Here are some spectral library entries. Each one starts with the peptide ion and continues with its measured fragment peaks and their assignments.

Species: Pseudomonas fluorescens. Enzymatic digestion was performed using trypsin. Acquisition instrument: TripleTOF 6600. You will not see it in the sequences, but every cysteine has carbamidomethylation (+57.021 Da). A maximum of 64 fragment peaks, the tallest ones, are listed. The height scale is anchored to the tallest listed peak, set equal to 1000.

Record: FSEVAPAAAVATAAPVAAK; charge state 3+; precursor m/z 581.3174
86.0967 / 152
120.0807 / 63 (imm. F)
130.0801 / 54
147.1148 / 63 (y1)
157.1217 / 63
171.1121 / 129
187.1407 / 72
235.1096 / 54 (b2)
268.1515 / 72
391.2522 / 63
417.1945 / 64
436.2248 / 54
472.2428 / 81
485.3046 / 242 (y5)
508.2628 / 98
516.2482 / 54 (b5-18)
531.2854 / 54
534.2548 / 134 (b5)
555.2950 / 54
556.3419 / 729 (y6)
558.3402 / 107
558.9432 / 54
559.2888 / 59
575.3037 / 99
577.1931 / 74
583.0121 / 449
583.3234 / 1000
583.8157 / 119
585.3456 / 90
613.3802 / 98
627.3784 / 359 (y7)
629.3589 / 89
631.3549 / 72 (y15-18^2)
631.8953 / 54
634.3170 / 54
635.3211 / 63
675.3476 / 54
702.3472 / 98 (b7)
705.2302 / 72
723.3617 / 60
728.4192 / 773 (y8)
745.3763 / 98
754.3724 / 64
755.4973 / 291
769.4177 / 54
773.3696 / 143 (b8)
789.3558 / 63
797.4425 / 72
799.4656 / 555 (y9)
824.4637 / 65
826.4203 / 71 (b9-18)
841.4888 / 75
844.4172 / 518 (b9)
863.4299 / 65
884.5376 / 63
885.5425 / 116
934.4838 / 111
951.4334 / 63
979.5123 / 63
1054.6482 / 204
1055.6481 / 89
1116.5790 / 142
1502.7314 / 75
1741.9332 / 925 (prec)
Match probability: 0.99

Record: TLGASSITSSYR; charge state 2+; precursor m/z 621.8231
86.0963 / 28 (imm. L/I)
92.0160 / 12
129.1022 / 13
187.1452 / 83 (a2)
194.0317 / 31
210.0268 / 16
215.1400 / 39 (b2)
272.1665 / 62
343.1907 / 11
346.0254 / 34
436.0034 / 20
481.2721 / 14
485.2833 / 13
500.2725 / 13
512.2443 / 14 (y4)
515.2910 / 16
556.3461 / 56
588.7780 / 27
589.3512 / 22
598.2923 / 17
600.3321 / 14
611.3069 / 138
613.2963 / 87 (y5)
614.3115 / 14
616.3366 / 38
623.9285 / 92
624.6824 / 11
632.3112 / 18
647.0270 / 17
673.0371 / 12
691.0466 / 54
693.0417 / 22
713.3140 / 45
713.4393 / 17
715.4287 / 24
726.3744 / 54 (y6)
775.3729 / 19
813.4107 / 49 (y7)
815.4334 / 20
826.4046 / 32
841.5094 / 19
843.4852 / 64
849.4219 / 15
877.5023 / 11
888.4803 / 12
900.4412 / 205 (y8)
918.4197 / 14
935.4150 / 16
944.5390 / 30
969.5999 / 15
971.4738 / 24 (y9)
992.5073 / 15
1006.5099 / 11
1015.5468 / 22
1028.4998 / 527 (y10)
1034.4918 / 13
1035.4919 / 29
1078.5917 / 238
1160.5406 / 11
1171.6628 / 304
1242.6565 / 1000
1244.7223 / 584
1492.7198 / 74
1589.7419 / 13
Match probability: 0.99